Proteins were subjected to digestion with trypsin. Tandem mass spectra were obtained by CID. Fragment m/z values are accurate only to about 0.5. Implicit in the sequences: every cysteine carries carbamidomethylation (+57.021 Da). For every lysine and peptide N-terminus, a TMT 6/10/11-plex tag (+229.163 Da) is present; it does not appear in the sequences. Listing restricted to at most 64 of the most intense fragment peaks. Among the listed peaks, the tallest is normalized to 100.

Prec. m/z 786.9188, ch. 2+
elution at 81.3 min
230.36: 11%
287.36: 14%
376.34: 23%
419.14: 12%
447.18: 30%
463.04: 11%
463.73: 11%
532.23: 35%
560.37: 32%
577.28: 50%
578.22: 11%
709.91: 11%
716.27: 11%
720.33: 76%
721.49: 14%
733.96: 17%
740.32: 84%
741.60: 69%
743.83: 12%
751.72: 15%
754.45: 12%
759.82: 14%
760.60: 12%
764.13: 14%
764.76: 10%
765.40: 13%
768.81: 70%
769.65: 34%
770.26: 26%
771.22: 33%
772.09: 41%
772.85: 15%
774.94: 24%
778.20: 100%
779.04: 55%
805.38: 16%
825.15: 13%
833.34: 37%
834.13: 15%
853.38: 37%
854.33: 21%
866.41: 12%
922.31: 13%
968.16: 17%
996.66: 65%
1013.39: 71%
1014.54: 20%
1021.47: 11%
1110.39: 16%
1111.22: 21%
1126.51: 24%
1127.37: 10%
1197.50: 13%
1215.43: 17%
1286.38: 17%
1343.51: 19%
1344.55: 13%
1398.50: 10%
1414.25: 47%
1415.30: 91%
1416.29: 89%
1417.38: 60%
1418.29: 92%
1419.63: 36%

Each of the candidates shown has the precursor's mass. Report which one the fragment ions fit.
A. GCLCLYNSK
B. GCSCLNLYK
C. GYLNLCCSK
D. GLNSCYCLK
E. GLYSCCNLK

A (GCLCLYNSK).

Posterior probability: 99%
Peaks accounted for:
m/z 376.34: y_1
m/z 577.28: y_3
m/z 740.32: y_4
m/z 853.38: y_5
m/z 1013.39: y_6
m/z 1126.51: y_7
m/z 447.18: b_2
m/z 560.37: b_3
m/z 720.33: b_4
m/z 833.34: b_5
m/z 1110.39: b_7
m/z 1197.50: b_8
m/z 419.14: a_2
m/z 532.23: a_3
m/z 805.38: a_5
m/z 778.20: precursor-18^2+
m/z 578.22: y_3 isotope
m/z 721.49: b_4 isotope
m/z 854.33: y_5 isotope
m/z 1014.54: y_6 isotope
m/z 1127.37: y_7 isotope